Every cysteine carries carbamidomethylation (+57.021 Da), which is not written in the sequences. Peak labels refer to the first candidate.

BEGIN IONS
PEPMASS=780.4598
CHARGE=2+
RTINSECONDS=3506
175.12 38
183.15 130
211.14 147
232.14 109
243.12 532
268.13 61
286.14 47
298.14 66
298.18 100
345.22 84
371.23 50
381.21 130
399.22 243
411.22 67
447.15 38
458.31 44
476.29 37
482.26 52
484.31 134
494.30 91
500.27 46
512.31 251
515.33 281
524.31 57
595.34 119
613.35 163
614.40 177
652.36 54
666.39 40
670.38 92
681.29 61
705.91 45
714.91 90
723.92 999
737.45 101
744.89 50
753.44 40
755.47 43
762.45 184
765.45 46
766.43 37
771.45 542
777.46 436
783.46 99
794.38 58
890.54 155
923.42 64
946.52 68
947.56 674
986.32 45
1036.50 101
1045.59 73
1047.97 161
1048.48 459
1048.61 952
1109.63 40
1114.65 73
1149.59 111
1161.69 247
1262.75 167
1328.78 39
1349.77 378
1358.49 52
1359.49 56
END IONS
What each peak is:
- 175.12: y1+
- 183.15: a2+
- 211.14: b2+
- 232.14: y2+
- 268.13: int. PST-H2O
- 286.14: int. PST
- 298.18: b3+
- 345.22: y3+
- 371.23: a4+
- 381.21: b4-H2O+
- 399.22: b4+
- 458.31: y4+
- 484.31: a5+
- 494.30: b5-H2O+
- 500.27: int. PSTLT
- 512.31: b5+
- 515.33: y5+
- 595.34: b6-H2O+
- 613.35: b6+
- 614.40: y6+
- 652.36: b7-H2O+
- 666.39: y13-H2O++
- 670.38: b7+
- 714.91: y14-H2O++
- 723.92: y14++
- 755.47: a8+
- 765.45: b8-H2O+
- 771.45: precursor-H2O++
- 777.46: y7+
- 783.46: b8+
- 890.54: y8+
- 946.52: b9+
- 947.56: y9+
- 1045.59: b10+
- 1048.61: y10+
- 1161.69: y11+
- 1262.75: y12+
- 1328.78: b13+
- 1349.77: y13+
Interpretation: LPSTLTGLYVGLLGR (near certain)
Calculated monoisotopic mass: 1558.9083 Da
Precursor error: -2.1 ppm
Share of listed intensity explained: 75%
Precursor neutral mass: 1558.905 Da
Residues whose order the peaks leave open: none

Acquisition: Fragment ions were generated by HCD. The sample consists of synthetic peptides.